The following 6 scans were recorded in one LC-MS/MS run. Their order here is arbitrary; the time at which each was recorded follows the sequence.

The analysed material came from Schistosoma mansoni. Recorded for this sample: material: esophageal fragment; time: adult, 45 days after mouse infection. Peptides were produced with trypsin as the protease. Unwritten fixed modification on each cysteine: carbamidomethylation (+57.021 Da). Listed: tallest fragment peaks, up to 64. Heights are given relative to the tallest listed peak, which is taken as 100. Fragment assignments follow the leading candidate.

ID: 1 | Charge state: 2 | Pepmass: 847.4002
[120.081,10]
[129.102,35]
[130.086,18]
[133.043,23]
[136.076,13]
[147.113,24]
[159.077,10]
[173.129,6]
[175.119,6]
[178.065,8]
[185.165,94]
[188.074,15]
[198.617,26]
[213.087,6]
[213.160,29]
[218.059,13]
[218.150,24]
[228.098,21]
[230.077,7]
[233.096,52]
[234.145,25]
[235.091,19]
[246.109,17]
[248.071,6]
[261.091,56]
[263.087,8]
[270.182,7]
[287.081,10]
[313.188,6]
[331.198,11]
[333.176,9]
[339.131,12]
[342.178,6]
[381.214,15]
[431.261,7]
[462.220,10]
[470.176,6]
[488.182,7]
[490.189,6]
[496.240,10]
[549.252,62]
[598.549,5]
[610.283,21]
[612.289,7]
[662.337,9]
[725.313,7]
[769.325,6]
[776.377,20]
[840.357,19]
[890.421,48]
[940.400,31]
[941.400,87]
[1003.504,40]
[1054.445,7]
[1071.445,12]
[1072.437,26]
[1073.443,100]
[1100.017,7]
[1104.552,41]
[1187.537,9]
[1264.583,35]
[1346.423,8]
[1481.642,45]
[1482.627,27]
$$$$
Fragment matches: 129.102 y1-18 | 130.086 y1-17 | 133.043 Imm-C(cam) | 147.113 y1 | 185.165 a2 | 213.160 b2 | 218.150 y2 | 270.182 b3 | 333.176 y3 | 342.178 int. LNN | 462.220 y4 | 549.252 y5 | 662.337 y6 | 776.377 y7 | 890.421 y8 | 1003.504 y9 | 1104.552 y10 | 1264.583 y11 | 1481.642 y13
Proposed sequence: VIGCCTLNNISEDAK
Chance of being right: 99%
Eluted at 42.9 min

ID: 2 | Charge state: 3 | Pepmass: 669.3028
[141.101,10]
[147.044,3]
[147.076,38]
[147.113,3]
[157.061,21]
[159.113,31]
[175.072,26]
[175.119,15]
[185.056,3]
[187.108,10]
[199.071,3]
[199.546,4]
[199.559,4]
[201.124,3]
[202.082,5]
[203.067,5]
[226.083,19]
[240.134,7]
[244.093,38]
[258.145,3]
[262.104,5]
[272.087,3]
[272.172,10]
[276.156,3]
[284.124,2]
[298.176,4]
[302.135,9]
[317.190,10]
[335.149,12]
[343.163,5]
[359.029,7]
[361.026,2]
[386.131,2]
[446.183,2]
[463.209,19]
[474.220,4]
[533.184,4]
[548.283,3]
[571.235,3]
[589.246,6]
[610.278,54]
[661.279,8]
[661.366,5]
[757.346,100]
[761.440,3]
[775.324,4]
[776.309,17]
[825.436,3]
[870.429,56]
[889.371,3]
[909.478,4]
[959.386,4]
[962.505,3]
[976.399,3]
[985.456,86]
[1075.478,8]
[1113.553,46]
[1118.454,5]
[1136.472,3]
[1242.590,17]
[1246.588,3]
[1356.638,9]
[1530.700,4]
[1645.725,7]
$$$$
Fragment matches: 147.076 a2 | 157.061 b2-18 | 159.113 int. SV-28 | 175.072 b2 | 175.119 y1 | 185.056 int. DS-18 | 187.108 int. SV | 202.082 int. SN | 203.067 int. DS | 240.134 int. EK-18 | 244.093 b3-18 | 258.145 int. EK | 262.104 b3 | 284.124 int. SVD-18 | 302.135 int. SVD | 335.149 y2 | 343.163 b4-18 | 446.183 y3-17 | 463.209 y3 | 610.278 y4 | 757.346 y5 | 870.429 y6 | 985.456 y7 | 1113.553 y8 | 1118.454 b11-18 | 1136.472 b11 | 1242.590 y9 | 1356.638 y10 | 1530.700 y12 | 1645.725 y13
Proposed sequence: SSSVDSSNEKDIFFQCR
Chance of being right: 99%
Eluted at 42.2 min

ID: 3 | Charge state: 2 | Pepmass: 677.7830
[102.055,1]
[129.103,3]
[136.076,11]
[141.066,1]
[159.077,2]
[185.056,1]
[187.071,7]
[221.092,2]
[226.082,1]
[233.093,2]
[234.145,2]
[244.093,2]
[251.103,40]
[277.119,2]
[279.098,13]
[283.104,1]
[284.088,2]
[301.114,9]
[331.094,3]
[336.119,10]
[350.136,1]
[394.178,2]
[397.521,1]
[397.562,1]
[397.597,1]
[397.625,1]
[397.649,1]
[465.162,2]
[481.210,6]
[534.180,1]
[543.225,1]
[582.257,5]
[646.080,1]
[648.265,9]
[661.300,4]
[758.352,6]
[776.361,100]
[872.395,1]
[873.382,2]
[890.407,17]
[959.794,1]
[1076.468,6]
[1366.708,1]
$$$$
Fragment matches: 102.055 Imm-E | 129.103 y1-18 | 136.076 Imm-Y | 159.077 int. GE-28 | 187.071 int. GE | 221.092 int. YG | 226.082 int. EN-18 | 234.145 y2 | 244.093 int. EN | 251.103 a2 | 279.098 b2 | 283.104 int. GEN-18 | 301.114 int. GEN | 336.119 b3 | 350.136 int. YGE | 394.178 y3 | 465.162 b4 | 481.210 y4 | 543.225 int. PPTSC | 582.257 y5 | 661.300 y6-18 | 758.352 y7-18 | 776.361 y7 | 872.395 y8-18 | 873.382 y8-17 | 890.407 y8 | 1076.468 y10
Proposed sequence: DYGENPPTSCSK
Chance of being right: 99%
Eluted at 24.1 min

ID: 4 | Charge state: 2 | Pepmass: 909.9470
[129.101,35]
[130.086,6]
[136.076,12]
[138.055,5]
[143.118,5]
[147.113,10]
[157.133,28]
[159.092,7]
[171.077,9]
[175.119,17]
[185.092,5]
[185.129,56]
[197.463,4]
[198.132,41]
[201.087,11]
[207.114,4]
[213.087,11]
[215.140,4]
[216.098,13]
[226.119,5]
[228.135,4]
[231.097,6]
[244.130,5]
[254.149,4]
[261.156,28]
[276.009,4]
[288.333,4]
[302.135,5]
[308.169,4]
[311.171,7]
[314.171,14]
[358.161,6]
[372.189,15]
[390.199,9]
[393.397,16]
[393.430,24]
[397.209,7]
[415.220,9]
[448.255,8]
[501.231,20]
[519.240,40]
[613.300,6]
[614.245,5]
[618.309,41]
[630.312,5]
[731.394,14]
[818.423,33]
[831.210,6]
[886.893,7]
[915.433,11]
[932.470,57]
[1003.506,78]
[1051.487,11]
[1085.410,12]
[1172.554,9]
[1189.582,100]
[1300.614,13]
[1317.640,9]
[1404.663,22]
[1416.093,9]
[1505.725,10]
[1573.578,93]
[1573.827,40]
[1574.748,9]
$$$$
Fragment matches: 129.101 y1-18 | 130.086 y1-17 | 147.113 y1 | 157.133 a2 | 159.092 Imm-W | 185.129 b2 | 201.087 int. AE | 213.087 int. ET-18 | 216.098 int. SQ | 231.097 int. ET | 244.130 y2-17 | 261.156 y2 | 302.135 int. AET | 314.171 b3 | 358.161 int. VEE | 372.189 y3-18 | 390.199 y3 | 397.209 b4-18 | 415.220 b4 | 501.231 y4-18 | 519.240 y4 | 618.309 y5 | 630.312 b6 | 731.394 y6 | 818.423 y7 | 915.433 y8-17 | 932.470 y8 | 1003.506 y9 | 1172.554 y10-17 | 1189.582 y10 | 1300.614 y11-17 | 1317.640 y11 | 1404.663 y12 | 1505.725 y13
Proposed sequence: LAETSQWANSLVEENK
Chance of being right: 99%
Eluted at 51.2 min

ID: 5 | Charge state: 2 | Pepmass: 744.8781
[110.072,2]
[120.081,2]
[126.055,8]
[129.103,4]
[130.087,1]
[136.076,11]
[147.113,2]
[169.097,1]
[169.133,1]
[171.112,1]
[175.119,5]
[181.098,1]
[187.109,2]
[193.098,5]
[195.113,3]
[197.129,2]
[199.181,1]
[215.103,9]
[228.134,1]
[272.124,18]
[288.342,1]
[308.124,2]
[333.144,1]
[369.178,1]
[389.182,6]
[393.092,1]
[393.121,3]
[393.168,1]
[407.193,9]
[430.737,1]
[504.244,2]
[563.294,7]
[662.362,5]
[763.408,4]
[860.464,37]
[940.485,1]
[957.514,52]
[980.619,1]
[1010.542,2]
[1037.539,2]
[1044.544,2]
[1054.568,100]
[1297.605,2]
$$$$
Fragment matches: 136.076 Imm-Y | 175.119 y1 | 187.109 a2 | 195.113 int. PP | 215.103 b2 | 272.124 b3 | 389.182 int. TWT | 430.737 y7(2+) | 563.294 y4 | 662.362 y5 | 763.408 y6 | 860.464 y7 | 940.485 y8-17 | 957.514 y8 | 1037.539 y9-17 | 1054.568 y9
Proposed sequence: VDGYPPPTVTWTR
Chance of being right: 99%
Eluted at 49.9 min

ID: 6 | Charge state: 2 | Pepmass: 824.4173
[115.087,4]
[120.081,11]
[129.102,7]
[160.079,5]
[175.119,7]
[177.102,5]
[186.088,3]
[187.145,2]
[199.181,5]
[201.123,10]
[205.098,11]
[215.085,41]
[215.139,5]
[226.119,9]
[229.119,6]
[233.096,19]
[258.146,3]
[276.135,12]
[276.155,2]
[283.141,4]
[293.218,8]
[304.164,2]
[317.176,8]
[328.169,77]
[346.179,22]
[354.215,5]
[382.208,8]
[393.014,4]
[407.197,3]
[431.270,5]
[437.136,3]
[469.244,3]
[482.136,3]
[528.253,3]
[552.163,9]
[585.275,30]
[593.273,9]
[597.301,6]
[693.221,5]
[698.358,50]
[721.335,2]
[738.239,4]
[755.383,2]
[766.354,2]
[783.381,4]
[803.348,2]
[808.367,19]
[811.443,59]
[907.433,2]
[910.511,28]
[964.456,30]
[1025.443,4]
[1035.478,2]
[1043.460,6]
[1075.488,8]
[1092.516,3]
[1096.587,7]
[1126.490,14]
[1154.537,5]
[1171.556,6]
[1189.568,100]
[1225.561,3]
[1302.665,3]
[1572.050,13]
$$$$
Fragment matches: 129.102 y1-18 | 186.088 int. QG | 187.145 int. TI-28 | 205.098 a2 | 215.085 b2-18 | 215.139 int. TI | 226.119 int. PQ | 233.096 b2 | 258.146 y2-18 | 276.155 y2 | 283.141 int. PQG | 328.169 b3-18 | 346.179 b3 | 382.208 int. PQGV | 407.197 y3 | 469.244 int. PQGVS | 593.273 y4 | 597.301 int. PQGVSQ | 721.335 y5 | 808.367 y6 | 907.433 y7 | 964.456 y8 | 1075.488 y9-17 | 1092.516 y9 | 1171.556 y10-18 | 1189.568 y10
Proposed sequence: MTIIPQGVSQWMEK
Chance of being right: 99%
Eluted at 65.2 min